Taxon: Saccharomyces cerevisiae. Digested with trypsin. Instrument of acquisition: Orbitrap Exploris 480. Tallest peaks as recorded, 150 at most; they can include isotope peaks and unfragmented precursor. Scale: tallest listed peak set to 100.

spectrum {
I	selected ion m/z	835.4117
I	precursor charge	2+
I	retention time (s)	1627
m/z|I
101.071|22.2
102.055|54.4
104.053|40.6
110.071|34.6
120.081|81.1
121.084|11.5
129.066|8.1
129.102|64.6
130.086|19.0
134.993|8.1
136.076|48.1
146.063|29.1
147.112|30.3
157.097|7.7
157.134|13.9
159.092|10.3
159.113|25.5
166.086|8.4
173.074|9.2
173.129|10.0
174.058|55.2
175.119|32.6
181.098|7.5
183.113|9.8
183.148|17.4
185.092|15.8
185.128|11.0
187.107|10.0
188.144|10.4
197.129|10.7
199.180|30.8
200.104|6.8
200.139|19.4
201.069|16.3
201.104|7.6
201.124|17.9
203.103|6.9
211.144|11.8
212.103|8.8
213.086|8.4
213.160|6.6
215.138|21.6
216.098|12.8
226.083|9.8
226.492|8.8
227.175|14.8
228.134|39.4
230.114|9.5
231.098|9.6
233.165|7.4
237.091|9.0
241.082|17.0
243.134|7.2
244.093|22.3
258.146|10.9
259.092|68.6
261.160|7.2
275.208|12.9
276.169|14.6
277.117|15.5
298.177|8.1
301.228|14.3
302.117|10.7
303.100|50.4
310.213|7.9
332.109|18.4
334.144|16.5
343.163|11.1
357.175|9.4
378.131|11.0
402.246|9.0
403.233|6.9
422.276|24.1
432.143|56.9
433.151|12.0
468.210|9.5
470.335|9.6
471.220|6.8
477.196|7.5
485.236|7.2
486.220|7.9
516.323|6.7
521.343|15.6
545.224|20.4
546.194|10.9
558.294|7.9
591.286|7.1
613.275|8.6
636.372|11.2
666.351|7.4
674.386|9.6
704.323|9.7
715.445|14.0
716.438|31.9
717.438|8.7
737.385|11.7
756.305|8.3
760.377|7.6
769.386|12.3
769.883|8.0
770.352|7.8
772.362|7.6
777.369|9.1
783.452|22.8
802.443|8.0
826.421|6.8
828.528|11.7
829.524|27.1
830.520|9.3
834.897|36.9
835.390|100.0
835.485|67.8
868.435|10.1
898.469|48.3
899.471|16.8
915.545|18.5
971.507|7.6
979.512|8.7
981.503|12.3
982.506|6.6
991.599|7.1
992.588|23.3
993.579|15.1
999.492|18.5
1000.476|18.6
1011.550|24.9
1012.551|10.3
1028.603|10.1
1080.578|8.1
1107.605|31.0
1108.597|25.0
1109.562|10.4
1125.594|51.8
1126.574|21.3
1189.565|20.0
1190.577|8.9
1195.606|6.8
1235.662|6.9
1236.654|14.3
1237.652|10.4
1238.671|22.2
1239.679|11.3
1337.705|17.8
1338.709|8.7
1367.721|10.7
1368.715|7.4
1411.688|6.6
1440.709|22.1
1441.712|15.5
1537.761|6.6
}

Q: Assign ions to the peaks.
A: y1 147.112, y2 275.208, y3 422.276, y4 521.343, y5 636.372, y7 898.469, y8 1011.550, y9 1125.594, y10 1238.671, y11 1367.721, b1 174.058, b2 303.100, b3 432.143, b4 545.224, b6 772.362, y1-18 129.102, y1-17 130.086, a1 146.063, internal NID 343.163, internal ELN 357.175, internal DFD 378.131, internal DFDV 477.196, internal EELN 486.220, imm. E 102.055, imm. M 104.053, imm. F 120.081, imm. F M+1 121.084, y7 M+1 899.471, y8 M+1 1012.551, y10 M+1 1239.679, y11 M+1 1368.715

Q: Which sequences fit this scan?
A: (+42.01)-MEELNIDFDVFKK
Match confidence: very high
Other contenders: -

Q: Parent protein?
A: FACT complex subunit SPT16 (SPT16, P32558), residues 1 to 13.

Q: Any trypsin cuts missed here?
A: Missed cleavages: 1; C-terminal to K12.

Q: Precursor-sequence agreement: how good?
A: Calculated m/z: 835.4107; error: +1.2 ppm.